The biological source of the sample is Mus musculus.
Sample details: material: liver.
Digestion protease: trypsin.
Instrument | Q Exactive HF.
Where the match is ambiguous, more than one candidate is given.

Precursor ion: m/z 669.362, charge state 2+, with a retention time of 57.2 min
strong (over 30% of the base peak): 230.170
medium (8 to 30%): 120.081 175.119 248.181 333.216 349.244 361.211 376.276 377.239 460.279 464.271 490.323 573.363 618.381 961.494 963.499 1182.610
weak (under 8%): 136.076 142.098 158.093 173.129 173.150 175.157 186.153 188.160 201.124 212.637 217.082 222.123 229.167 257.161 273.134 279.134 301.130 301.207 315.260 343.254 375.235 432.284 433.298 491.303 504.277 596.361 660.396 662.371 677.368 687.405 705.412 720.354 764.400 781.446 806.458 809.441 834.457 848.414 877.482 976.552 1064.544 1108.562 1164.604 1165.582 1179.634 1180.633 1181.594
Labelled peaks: 120.081 F immonium, 158.093 y1-17, 175.119 y1, 230.170 whole tag, 257.161 y2-17, 349.244 a1, 375.235 y3, 377.239 b1, 490.323 b2, 504.277 y4, 618.381 b3, 687.405 b4-18, 705.412 b4, 720.354 y6, 806.458 a5, 834.457 b5, 848.414 y7, 961.494 y8, 963.499 b6, 1064.544 b7
Hits:
1. [TMT6plex]-FLQSEETVR 0.90
PTMs: a TMT 6/10/11-plex tag on the N-terminus; Elemental formula: C56[13C]4H97N14[15N]O19; Theoretical neutral mass: 1336.7190 Da; Share of listed intensity explained: 46%; From protein: Seminal vesicle secretory protein 4 (Svs4, P18419); Residues: 28-36; Taxon: Mus musculus